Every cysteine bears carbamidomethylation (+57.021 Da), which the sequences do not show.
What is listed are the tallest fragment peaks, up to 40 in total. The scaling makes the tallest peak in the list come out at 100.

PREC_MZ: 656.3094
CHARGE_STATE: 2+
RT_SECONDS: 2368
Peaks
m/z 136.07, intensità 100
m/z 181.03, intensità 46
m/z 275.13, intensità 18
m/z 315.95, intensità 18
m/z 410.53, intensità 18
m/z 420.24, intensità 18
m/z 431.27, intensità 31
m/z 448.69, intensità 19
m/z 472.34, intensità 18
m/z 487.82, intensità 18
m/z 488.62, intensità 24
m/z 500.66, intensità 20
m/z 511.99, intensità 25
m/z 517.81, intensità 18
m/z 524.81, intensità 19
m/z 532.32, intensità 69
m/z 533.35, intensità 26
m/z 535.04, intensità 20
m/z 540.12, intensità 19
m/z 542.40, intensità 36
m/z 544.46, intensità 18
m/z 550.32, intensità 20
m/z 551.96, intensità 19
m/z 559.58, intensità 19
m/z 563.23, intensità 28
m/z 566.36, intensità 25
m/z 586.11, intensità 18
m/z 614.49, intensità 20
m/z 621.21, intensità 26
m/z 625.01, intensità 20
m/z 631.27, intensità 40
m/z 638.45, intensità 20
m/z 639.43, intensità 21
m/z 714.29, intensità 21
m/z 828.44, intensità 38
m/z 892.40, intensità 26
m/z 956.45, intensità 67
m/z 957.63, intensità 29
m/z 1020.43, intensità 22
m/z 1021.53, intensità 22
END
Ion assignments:
275.13 → b2-NH3
420.24 → b3
431.27 → y4
532.32 → y5
533.35 → y5 13C
631.27 → y6
892.40 → y8
1020.43 → y9
Top hit: YQQNM(ox)VTAQGR
Match probability: 0.99
Modifications: oxidation on M5; Error: +0.4 ppm; Matched intensity: 23%; Backbone bonds with an ion: 5 of 10; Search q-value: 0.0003; Order not fixed by the main ion series: Y1-Q2, N4-M5, A8-R11

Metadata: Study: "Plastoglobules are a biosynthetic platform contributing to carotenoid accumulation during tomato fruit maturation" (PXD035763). Origin (species): Solanum lycopersicum. Sample details: strain: Micro-Tom; material: fruit plastoglobules. Proteins were digested with trypsin. These spectra were measured on Orbitrap Exploris 480. Fragments were measured at unit resolution, so match them within 0.5 m/z.